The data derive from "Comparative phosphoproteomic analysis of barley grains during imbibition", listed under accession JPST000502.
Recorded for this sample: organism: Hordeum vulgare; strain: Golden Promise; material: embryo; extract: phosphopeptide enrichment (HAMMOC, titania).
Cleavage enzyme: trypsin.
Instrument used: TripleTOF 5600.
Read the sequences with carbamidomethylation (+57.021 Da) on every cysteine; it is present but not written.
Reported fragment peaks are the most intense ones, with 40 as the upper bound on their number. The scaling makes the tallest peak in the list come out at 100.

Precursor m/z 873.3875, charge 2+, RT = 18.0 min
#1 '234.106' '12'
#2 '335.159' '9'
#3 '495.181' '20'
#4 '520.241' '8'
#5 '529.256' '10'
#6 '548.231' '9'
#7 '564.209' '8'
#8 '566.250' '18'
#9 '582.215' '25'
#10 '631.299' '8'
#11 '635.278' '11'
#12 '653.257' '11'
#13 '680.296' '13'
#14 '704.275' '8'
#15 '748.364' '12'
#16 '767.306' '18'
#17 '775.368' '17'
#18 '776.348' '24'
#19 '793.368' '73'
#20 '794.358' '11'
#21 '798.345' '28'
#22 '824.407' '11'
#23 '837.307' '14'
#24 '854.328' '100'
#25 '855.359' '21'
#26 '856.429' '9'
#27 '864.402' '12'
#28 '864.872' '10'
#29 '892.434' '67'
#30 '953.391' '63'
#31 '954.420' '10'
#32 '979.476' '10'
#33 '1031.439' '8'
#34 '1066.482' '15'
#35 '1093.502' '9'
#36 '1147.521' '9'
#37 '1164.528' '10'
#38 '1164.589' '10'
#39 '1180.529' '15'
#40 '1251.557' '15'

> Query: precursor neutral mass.
1744.760 Da. Working: subtract the proton mass 1.00728 from the m/z, then multiply by 2.

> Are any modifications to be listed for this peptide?
Modifications to report: none.

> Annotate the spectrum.
234.11 (y2), 335.16 (y3), 495.18 (y4), 582.22 (y5), 653.26 (y6), 767.31 (y7), 854.33 (y8), 953.39 (y9), 1066.48 (y10), 1180.53 (y11), 566.25 (b5), 680.30 (b6), 793.37 (b7), 892.43 (b8), 979.48 (b9), 1093.50 (b10), 564.21 (y5-H2O), 837.31 (y8-NH3), 548.23 (b5-H2O), 775.37 (b7-H2O), 776.35 (b7-NH3), 1147.52 (b11-NH3), 864.87 (precursor-NH3^2)

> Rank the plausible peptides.
YTSDVNIVSNASCTTN - high, 99%